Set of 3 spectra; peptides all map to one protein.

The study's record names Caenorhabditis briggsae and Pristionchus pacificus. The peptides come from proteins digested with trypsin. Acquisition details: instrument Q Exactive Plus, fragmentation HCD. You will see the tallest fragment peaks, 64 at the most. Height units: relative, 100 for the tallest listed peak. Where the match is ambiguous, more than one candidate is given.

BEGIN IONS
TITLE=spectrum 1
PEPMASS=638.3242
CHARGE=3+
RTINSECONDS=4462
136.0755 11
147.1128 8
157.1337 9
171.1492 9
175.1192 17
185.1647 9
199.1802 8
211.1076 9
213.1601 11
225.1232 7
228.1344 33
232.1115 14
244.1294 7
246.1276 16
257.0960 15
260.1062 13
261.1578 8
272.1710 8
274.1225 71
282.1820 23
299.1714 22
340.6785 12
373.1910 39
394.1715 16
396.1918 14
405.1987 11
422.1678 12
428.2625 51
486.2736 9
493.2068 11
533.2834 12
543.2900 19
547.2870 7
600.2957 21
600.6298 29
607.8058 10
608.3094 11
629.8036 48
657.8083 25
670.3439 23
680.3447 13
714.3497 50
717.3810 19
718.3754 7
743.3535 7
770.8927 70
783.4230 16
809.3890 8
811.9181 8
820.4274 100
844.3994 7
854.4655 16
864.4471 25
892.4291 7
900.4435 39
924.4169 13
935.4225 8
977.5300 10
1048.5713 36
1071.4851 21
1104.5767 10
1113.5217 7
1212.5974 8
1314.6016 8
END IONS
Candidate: IC[+57.0215]VLLDKFDEHDGPVR - 0.99
Fragment annotation: {"175.1192": "y1", "428.2625": "y4", "543.2900": "y5", "680.3447": "y6", "340.6785": "y6^2", "809.3890": "y7", "405.1987": "y7^2", "924.4169": "y8", "1071.4851": "y9", "600.2957": "y10^2", "1314.6016": "y11", "657.8083": "y11^2", "714.3497": "y12^2", "770.8927": "y13^2", "820.4274": "y14^2", "547.2870": "y14^3", "900.4435": "y15^2", "600.6298": "y15^3", "274.1225": "b2", "373.1910": "b3", "486.2736": "b4", "1104.5767": "b9", "743.3535": "b12^2", "396.1918": "y7-H2O^2", "811.9181": "y14-NH3^2", "608.3094": "b10-H2O^2", "246.1276": "a2", "185.1647": "internal VL-CO", "213.1601": "internal VL", "232.1115": "internal C[+57.0215]V-CO", "244.1294": "internal DK", "260.1062": "internal C[+57.0215]V"}
Probable second peptide in the scan: VQAIFPDGSLTK (2+), giving y1 147.1128, b2 228.1344, b3 299.1714, y7 717.3810, y8 864.4471, y9 977.5300, y10 1048.5713

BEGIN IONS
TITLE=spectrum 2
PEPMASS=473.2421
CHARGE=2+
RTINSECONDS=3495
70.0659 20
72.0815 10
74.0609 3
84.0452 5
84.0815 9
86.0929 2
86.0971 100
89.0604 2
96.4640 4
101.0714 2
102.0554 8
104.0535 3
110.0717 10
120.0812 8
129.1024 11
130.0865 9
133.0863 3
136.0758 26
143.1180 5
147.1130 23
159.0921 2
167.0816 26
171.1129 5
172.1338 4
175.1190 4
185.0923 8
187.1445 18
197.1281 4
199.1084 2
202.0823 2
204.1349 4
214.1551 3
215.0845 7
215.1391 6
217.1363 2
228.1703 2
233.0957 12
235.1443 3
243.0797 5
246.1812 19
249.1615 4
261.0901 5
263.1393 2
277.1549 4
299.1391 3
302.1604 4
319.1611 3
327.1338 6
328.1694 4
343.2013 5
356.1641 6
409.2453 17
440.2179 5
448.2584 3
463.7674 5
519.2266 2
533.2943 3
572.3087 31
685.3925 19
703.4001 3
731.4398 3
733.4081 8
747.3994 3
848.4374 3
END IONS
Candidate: EMIYYVK - 0.99
Fragment annotation: {"147.1130": "y1", "246.1812": "y2", "409.2453": "y3", "572.3087": "y4", "685.3925": "y5", "343.2013": "y5^2", "261.0901": "b2", "129.1024": "y1-H2O", "130.0865": "y1-NH3", "228.1703": "y2-H2O", "243.0797": "b2-H2O", "356.1641": "b3-H2O", "519.2266": "b4-H2O", "102.0554": "a1", "233.0957": "a2", "235.1443": "internal YV-CO", "249.1615": "internal IY-CO", "263.1393": "internal YV", "277.1549": "internal IY", "299.1391": "internal YY-CO", "327.1338": "internal YY", "440.2179": "internal IYY", "72.0815": "V immonium", "84.0452": "E-H2O immonium", "84.0815": "K-NH3 immonium", "86.0971": "L/I immonium", "104.0535": "M immonium", "136.0758": "Y immonium"}

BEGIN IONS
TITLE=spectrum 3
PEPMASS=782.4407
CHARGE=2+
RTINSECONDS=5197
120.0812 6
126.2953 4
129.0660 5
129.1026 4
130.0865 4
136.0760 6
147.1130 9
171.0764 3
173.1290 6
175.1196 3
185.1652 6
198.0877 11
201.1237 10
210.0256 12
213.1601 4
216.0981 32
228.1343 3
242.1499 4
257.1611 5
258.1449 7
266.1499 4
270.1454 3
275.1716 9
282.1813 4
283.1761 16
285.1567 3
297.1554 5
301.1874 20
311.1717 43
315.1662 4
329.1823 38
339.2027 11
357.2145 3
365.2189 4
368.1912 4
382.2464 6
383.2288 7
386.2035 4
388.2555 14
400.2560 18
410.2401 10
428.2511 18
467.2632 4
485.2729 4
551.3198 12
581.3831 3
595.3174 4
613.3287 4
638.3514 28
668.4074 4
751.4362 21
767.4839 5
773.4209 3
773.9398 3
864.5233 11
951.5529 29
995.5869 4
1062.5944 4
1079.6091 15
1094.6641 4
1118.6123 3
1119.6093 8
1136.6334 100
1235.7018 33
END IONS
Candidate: GASLVGQSIISYLQK - 0.99
Fragment annotation: {"147.1130": "y1", "275.1716": "y2", "388.2555": "y3", "551.3198": "y4", "638.3514": "y5", "751.4362": "y6", "864.5233": "y7", "951.5529": "y8", "1079.6091": "y9", "1136.6334": "y10", "1235.7018": "y11", "129.0660": "b2", "216.0981": "b3", "329.1823": "b4", "428.2511": "b5", "485.2729": "b6", "613.3287": "b7", "129.1026": "y1-H2O", "130.0865": "y1-NH3", "257.1611": "y2-H2O", "258.1449": "y2-NH3", "1062.5944": "y9-NH3", "1118.6123": "y10-H2O", "1119.6093": "y10-NH3", "198.0877": "b3-H2O", "311.1717": "b4-H2O", "410.2401": "b5-H2O", "467.2632": "b6-H2O", "595.3174": "b7-H2O", "301.1874": "a4", "400.2560": "a5", "173.1290": "internal SL-CO", "185.1652": "internal LV-CO", "201.1237": "internal SL", "213.1601": "internal LV", "242.1499": "internal LQ", "285.1567": "internal VGQ", "357.2145": "internal SLVG", "386.2035": "internal GQSI", "136.0760": "Y immonium"}

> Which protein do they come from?
Copa-1 (WBGene00093474, A0A2A6BLS7, Pristionchus pacificus).